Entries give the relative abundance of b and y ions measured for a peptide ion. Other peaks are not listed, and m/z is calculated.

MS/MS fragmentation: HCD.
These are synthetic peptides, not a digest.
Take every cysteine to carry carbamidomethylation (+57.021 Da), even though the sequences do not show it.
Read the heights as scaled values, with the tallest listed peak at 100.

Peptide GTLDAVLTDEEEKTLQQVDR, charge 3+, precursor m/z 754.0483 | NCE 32
159.076 | 16 "b2"
175.119 | 17 "y1"
272.160 | 5 "b3"
290.146 | 7 "y2"
323.169 | 2 "y5²⁺"
387.187 | 13 "b4"
389.214 | 7 "y3"
430.235 | 3 "y7²⁺"
458.225 | 9 "b5"
494.283 | 3 "y8²⁺"
517.273 | 14 "y4"
557.293 | 8 "b6"
558.804 | 5 "y9²⁺"
623.325 | 5 "y10²⁺"
645.331 | 18 "y5"
687.847 | 15 "y11²⁺"
745.360 | 23 "y12²⁺"
758.416 | 19 "y6"
771.425 | 1 "b8"
795.884 | 64 "y13²⁺"
852.426 | 100 "y14²⁺"
859.463 | 35 "y7"
901.960 | 50 "y15²⁺"
937.479 | 36 "y16²⁺"
986.000 | 6 "b18²⁺"
987.558 | 17 "y8"
994.992 | 48 "y17²⁺"
1043.513 | 2 "b19²⁺"
1051.534 | 13 "y18²⁺"
1116.601 | 15 "y9"
1245.643 | 9 "y10"
1374.686 | 6 "y11"
1489.713 | 6 "y12"
1590.761 | 7 "y13"
1703.845 | 4 "y14"

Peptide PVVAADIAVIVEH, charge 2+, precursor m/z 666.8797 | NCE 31
156.077 | 41 "y1"
197.128 | 100 "b2"
285.119 | 15 "y2"
296.197 | 43 "b3"
367.234 | 22 "b4"
384.188 | 22 "y3"
438.271 | 7 "b5"
497.272 | 21 "y4"
553.298 | 16 "b6"
596.340 | 11 "y5"
666.382 | 8 "b7"
667.377 | 28 "y6"
737.419 | 9 "b8"
780.461 | 9 "y7"
836.488 | 7 "b9"
895.488 | 14 "y8"
949.572 | 3 "b10"
966.525 | 22 "y9"
1037.563 | 28 "y10"
1136.631 | 32 "y11"
1235.699 | 3 "y12"

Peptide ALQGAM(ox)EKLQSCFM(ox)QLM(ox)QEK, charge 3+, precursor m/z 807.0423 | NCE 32
147.113 | 50 "y1"
185.128 | 100 "b2"
276.155 | 35 "y2"
313.187 | 50 "b3"
370.208 | 15 "b4"
404.214 | 35 "y3"
441.246 | 10 "b5"
543.752 | 25 "y8²⁺"
551.249 | 90 "y4"
664.333 | 50 "y5"
717.324 | 10 "b7"
792.392 | 65 "y6"
851.902 | 25 "y13²⁺"
934.939 | 10 "b16²⁺"
939.427 | 50 "y7"
1025.459 | 25 "y16²⁺"
1053.970 | 65 "y17²⁺"
1086.496 | 70 "y8"
1333.558 | 45 "y10"
1461.617 | 25 "y11"
1574.701 | 20 "y12"

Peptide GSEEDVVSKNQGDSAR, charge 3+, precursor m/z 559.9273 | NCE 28
145.061 | 15 "b2"
175.119 | 3 "y1"
246.156 | 2 "y2"
274.103 | 7 "b3"
333.188 | 15 "y3"
374.173 | 2 "y7²⁺"
403.146 | 7 "b4"
438.220 | 20 "y8²⁺"
448.215 | 6 "y4"
481.736 | 69 "y9²⁺"
505.237 | 35 "y5"
518.173 | 8 "b5"
523.243 | 6 "b10²⁺"
531.270 | 100 "y10²⁺"
580.805 | 49 "y11²⁺"
587.273 | 3 "b11²⁺"
617.241 | 11 "b6"
633.295 | 12 "y6"
638.318 | 84 "y12²⁺"
702.839 | 81 "y13²⁺"
716.310 | 3 "b7"
747.338 | 26 "y7"
767.361 | 39 "y14²⁺"
875.433 | 5 "y8"
962.465 | 14 "y9"
1045.480 | 2 "b10"
1061.533 | 4 "y10"

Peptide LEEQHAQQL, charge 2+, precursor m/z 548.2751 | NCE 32
132.102 | 15 "y1"
243.134 | 100 "b2"
260.160 | 13 "y2"
319.151 | 7 "b5²⁺"
354.669 | 2 "b6²⁺"
372.177 | 5 "b3"
388.219 | 2 "y3"
418.698 | 14 "b7²⁺"
427.212 | 13 "y7²⁺"
459.256 | 1 "y4"
482.728 | 4 "b8²⁺"
491.733 | 1 "y8²⁺"
500.235 | 3 "b4"
596.315 | 14 "y5"
637.294 | 13 "b5"
708.331 | 34 "b6"
836.390 | 70 "b7"
853.416 | 31 "y7"
964.448 | 16 "b8"
982.459 | 19 "y8"

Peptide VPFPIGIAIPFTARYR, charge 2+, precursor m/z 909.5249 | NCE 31
175.119 | 17 "y1"
197.128 | 37 "b2"
338.182 | 6 "y2"
344.197 | 17 "b3"
441.250 | 8 "b4"
512.290 | 7 "y8²⁺"
547.809 | 2 "y9²⁺"
554.334 | 6 "b5"
604.351 | 3 "y10²⁺"
611.355 | 5 "b6"
632.862 | 6 "y11²⁺"
666.368 | 3 "y5"
724.439 | 5 "b7"
737.930 | 100 "y13²⁺"
795.476 | 8 "b8"
811.464 | 28 "y14²⁺"
859.991 | 57 "y15²⁺"
908.560 | 5 "b9"
1023.573 | 9 "y8"
1094.611 | 18 "y9"
1207.695 | 6 "y10"
1264.716 | 16 "y11"
1377.800 | 4 "y12"
1474.853 | 17 "y13"
1480.867 | 2 "b14"
1621.921 | 8 "y14"
1643.931 | 3 "b15"

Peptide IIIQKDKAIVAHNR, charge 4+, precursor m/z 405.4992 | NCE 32
175.119 | 68 "y1"
213.614 | 18 "y3²⁺"
227.175 | 31 "b2"
249.133 | 15 "y4²⁺"
289.162 | 19 "y2"
298.667 | 19 "y5²⁺"
355.209 | 5 "y6²⁺"
384.560 | 4 "y10³⁺"
390.727 | 8 "y7²⁺"
426.221 | 49 "y3"
454.775 | 17 "y8²⁺"
455.790 | 11 "b8²⁺"
464.941 | 42 "y12³⁺"
497.258 | 100 "y4"
502.635 | 20 "y13³⁺"
512.288 | 20 "y9²⁺"
576.336 | 58 "y10²⁺"
596.326 | 77 "y5"
640.365 | 30 "y11²⁺"
696.907 | 10 "y12²⁺"
709.410 | 24 "y6"
780.448 | 12 "y7"
908.542 | 7 "y8"
1023.569 | 8 "y9"

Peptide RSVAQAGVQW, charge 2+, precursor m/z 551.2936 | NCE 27
205.097 | 43 "y1"
271.656 | 2 "b5²⁺"
307.174 | 8 "b6²⁺"
333.156 | 28 "y2"
335.685 | 25 "b7²⁺"
343.209 | 3 "b3"
385.219 | 14 "b8²⁺"
414.246 | 5 "b4"
432.224 | 1 "y3"
449.249 | 3 "b9²⁺"
489.246 | 2 "y4"
542.305 | 25 "b5"
560.283 | 2 "y5"
613.342 | 19 "b6"
670.363 | 63 "b7"
769.432 | 99 "b8"
897.490 | 100 "b9"

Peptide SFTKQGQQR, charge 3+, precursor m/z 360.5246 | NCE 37
175.119 | 95 "y1"
235.108 | 5 "b2"
303.178 | 15 "y2"
372.709 | 7 "y6²⁺"
431.236 | 7 "y3"
488.258 | 74 "y4"
616.316 | 100 "y5"
744.411 | 10 "y6"
845.459 | 3 "y7"

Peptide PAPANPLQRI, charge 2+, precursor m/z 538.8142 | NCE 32
132.102 | 2 "y1"
169.097 | 62 "b2"
266.150 | 3 "b3"
288.203 | 3 "y2"
313.703 | 7 "y5²⁺"
337.187 | 4 "b4"
370.724 | 6 "y6²⁺"
416.262 | 6 "y3"
451.230 | 2 "b5"
454.769 | 95 "y8²⁺"
473.267 | 1 "b9²⁺"
490.288 | 12 "y9²⁺"
529.346 | 5 "y4"
626.398 | 94 "y5"
740.441 | 58 "y6"
811.478 | 40 "y7"
908.531 | 100 "y8"
979.568 | 13 "y9"